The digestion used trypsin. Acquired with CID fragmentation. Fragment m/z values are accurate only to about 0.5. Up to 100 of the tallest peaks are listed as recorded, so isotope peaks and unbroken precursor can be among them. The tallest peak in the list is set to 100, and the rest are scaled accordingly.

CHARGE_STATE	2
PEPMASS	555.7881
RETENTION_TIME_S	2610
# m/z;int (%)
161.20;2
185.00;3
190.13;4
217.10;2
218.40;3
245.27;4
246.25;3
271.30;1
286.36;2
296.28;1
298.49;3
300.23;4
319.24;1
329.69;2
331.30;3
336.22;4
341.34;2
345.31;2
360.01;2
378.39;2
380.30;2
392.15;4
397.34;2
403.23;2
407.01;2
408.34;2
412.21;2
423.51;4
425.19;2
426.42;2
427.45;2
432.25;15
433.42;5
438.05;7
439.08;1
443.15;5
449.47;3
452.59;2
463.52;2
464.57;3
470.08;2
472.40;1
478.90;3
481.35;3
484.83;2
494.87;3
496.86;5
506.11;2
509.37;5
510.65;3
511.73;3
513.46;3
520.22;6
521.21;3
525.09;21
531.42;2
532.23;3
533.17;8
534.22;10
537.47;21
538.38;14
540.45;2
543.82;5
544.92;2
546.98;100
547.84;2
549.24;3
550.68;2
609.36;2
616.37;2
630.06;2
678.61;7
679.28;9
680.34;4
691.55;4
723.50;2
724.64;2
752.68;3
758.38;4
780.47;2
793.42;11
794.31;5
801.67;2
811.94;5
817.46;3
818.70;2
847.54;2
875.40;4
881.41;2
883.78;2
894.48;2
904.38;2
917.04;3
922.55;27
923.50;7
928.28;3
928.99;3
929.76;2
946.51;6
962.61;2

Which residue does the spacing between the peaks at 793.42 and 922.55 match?
Gap: 129.13 | Match: glutamate (E) | Residue mass: 129.04

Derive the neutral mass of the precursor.
First m/z − 1.00728, then × 2: 1109.562 Da.

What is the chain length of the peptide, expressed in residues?
A total of 10 residues.

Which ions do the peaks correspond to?
b3-H2O at 300.23; y3 at 331.30; y4 at 432.25; y4 isotope at 433.42; y5-H2O at 513.46; y5 at 531.42; prec-H2O++ at 546.98; b6 at 679.28; b6 isotope at 680.34; b7 at 780.47; y7 at 793.42; y7 isotope at 794.31; b8-H2O at 875.40; y8 at 922.55; y8 isotope at 923.50; b9-H2O at 946.51

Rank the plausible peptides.
TSEDFVTIAK (0.99)

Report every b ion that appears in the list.
b6 and b7.

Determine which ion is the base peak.
Peak m/z 546.98 -> prec-H2O++: the whole peptide after loss of water.

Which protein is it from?
UPF0210 protein SAMN02745229_00422 (SAMN02745229_00422, A0A1M5SWC4, Butyrivibrio fibrisolvens), residues 91 to 100.

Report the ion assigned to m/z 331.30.
The peak at m/z 331.30 comes from y3, that is, the last 3 residues (IAK), charge 1+.